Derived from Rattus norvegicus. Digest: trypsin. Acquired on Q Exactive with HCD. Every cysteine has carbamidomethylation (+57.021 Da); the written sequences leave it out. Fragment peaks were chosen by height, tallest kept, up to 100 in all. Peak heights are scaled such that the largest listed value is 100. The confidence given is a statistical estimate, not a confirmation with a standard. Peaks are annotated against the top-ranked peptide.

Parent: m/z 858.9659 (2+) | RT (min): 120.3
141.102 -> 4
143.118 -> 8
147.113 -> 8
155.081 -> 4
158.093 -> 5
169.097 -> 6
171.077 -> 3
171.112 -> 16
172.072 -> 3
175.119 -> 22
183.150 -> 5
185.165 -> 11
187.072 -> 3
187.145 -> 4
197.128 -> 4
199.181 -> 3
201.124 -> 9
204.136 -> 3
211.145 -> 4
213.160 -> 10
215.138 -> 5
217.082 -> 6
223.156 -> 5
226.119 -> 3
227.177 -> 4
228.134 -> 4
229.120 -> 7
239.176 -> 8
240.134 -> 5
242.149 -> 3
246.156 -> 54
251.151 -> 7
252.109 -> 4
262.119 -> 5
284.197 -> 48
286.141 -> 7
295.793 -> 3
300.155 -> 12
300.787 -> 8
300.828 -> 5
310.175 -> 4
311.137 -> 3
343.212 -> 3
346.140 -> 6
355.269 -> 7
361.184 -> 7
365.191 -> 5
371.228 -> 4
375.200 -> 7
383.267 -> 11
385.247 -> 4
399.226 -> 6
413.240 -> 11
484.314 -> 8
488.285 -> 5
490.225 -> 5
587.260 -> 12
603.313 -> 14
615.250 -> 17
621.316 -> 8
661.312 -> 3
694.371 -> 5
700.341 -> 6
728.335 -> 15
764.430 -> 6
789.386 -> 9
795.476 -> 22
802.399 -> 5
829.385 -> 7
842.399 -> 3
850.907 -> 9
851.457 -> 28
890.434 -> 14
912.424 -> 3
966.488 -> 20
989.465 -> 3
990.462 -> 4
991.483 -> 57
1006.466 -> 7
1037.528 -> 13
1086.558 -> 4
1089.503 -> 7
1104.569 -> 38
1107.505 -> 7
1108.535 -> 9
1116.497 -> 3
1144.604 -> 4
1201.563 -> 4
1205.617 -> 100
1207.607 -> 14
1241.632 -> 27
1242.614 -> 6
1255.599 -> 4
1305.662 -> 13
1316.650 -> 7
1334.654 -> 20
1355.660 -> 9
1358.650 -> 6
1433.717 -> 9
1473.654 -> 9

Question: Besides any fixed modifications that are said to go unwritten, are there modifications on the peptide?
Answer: Yep: deamidation on N9.

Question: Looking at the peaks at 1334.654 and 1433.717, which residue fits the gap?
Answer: The gap equals 99.063 and corresponds to valine (V), which has a residue mass of 99.068.

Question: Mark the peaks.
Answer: 175.119: y1 +R, 375.200: y3 +AE, 488.285: y4 +L, 764.430: y6 +YL, 851.457: y7 +S, 966.488: y8 +N[Deamidated], 1037.528: y9 +A, 1205.617: y11 +PA, 603.313: y11++, 1334.654: y12 +E, 1433.717: y13 +V, 171.112: b2 +GL, 284.197: b3 +L, 383.267: b4 +V, 158.093: y1-NH3, 1316.650: y12-H2O, 143.118: a2, 355.269: a4, 240.134: internal PAA

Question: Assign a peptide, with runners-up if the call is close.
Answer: GLLVEPAAN[Deamidated]SYLLAER (0.98)

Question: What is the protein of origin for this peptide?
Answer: Protein-glutamine gamma-glutamyltransferase 2 (Tgm2, Q9WVJ6), residues 564 to 579.